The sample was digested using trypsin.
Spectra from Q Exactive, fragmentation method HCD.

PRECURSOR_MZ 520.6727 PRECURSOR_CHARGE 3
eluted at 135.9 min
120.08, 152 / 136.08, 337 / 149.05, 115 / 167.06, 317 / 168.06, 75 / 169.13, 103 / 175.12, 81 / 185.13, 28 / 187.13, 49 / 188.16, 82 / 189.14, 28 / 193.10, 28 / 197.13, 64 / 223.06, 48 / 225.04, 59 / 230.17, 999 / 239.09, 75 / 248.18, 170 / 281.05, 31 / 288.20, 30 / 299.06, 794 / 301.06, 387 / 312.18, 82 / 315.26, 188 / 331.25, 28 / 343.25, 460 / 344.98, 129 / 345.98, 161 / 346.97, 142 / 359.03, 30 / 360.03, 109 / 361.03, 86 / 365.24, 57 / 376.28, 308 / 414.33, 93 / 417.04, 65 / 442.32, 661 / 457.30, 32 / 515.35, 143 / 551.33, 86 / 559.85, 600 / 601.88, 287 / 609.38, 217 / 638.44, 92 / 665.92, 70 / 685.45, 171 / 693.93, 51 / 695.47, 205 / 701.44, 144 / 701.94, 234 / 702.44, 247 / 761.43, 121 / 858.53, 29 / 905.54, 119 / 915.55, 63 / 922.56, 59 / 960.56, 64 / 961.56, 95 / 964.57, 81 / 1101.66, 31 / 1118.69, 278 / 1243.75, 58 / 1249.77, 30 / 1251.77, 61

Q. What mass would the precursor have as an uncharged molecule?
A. By the relation M = (m/z − 1.00728) × 3, M is 1558.996 Da.

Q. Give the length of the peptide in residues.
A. 10 amino acid residues.

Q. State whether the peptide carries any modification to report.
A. Yes, it bears a TMT 6/10/11-plex tag on the N-terminus and a TMT 6/10/11-plex tag on K10.

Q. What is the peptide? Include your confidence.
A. [TMT6plex]-LVPVGYGIRK[TMT6plex] (99%)

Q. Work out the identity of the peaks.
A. 376.28: y1, 922.56: y6, 1118.69: y8, 559.85: y8 2+, 609.38: y9 2+, 343.25: b1, 442.32: b2, 638.44: b4, 695.47: b5, 858.53: b6, 915.55: b7, 515.35: y2-NH3, 685.45: y4-NH3, 905.54: y6-NH3, 1101.66: y8-NH3, 551.33: y8-NH3 2+, 315.26: a1, 414.33: a2, 169.13: int VP-CO, 197.13: int VP, 136.08: imm(Y), 230.17: whole tag